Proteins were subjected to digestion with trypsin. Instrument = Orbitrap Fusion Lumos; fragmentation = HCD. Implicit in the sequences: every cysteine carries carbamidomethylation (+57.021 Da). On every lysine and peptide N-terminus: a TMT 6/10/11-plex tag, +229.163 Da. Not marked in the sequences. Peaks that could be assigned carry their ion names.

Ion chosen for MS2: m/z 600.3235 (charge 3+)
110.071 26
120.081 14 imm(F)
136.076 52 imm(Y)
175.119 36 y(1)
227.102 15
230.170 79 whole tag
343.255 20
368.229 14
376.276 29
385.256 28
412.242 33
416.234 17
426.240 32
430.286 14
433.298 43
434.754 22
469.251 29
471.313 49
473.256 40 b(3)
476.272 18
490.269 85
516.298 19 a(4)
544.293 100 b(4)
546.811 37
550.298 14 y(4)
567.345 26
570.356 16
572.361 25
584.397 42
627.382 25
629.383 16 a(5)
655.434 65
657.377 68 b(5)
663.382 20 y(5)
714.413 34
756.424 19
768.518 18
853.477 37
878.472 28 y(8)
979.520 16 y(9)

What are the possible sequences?
DGAALYTGSALEFVR 99%

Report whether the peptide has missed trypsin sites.
No site was missed.

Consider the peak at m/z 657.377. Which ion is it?
The signal at m/z 657.377 is annotated b(5): the first 5 residues (DGAAL), charge 1+.

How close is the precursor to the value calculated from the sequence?
The calculated value is m/z 600.3227, and the resulting error is +1.3 ppm.